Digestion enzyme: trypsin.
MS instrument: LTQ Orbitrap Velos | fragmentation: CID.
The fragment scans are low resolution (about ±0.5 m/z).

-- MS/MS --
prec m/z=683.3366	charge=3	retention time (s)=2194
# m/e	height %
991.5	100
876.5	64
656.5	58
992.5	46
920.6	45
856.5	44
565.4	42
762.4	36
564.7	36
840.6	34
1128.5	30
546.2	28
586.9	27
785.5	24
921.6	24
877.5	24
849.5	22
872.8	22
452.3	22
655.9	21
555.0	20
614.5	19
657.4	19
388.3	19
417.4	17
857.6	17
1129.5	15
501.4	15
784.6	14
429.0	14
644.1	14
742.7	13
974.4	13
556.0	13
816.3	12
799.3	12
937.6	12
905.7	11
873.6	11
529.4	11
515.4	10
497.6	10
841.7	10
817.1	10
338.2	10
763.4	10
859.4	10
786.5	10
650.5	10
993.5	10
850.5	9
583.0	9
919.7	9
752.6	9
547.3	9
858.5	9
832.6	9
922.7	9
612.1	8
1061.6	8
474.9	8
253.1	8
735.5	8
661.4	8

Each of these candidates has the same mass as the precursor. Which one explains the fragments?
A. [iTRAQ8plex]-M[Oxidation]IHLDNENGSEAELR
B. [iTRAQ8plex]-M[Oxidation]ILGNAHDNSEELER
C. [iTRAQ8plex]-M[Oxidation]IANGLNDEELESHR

B, sequence [iTRAQ8plex]-M[Oxidation]ILGNAHDNSEELER.

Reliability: near certain, 99%
Labelled peaks: 338.2 (y5^2+), 417.4 (y3), 452.3 (b1), 529.4 (b7^2+), 546.2 (y4), 547.3 (y4 13C), 564.7 (y9^2+), 565.4 (b2), 586.9 (b8^2+), 644.1 (b9^2+), 650.5 (a3), 661.4 (b3-17), 735.5 (b4), 742.7 (y13^2+), 762.4 (y6), 763.4 (y6 13C), 799.3 (y14^2+), 849.5 (b5), 850.5 (b5 13C), 859.4 (y7-17), 876.5 (y7), 877.5 (y7 13C), 920.6 (b6), 921.6 (b6 13C), 937.6 (b14^2+), 974.4 (y8-17), 991.5 (y8), 992.5 (y8 13C), 1128.5 (y9), 1129.5 (y9 13C)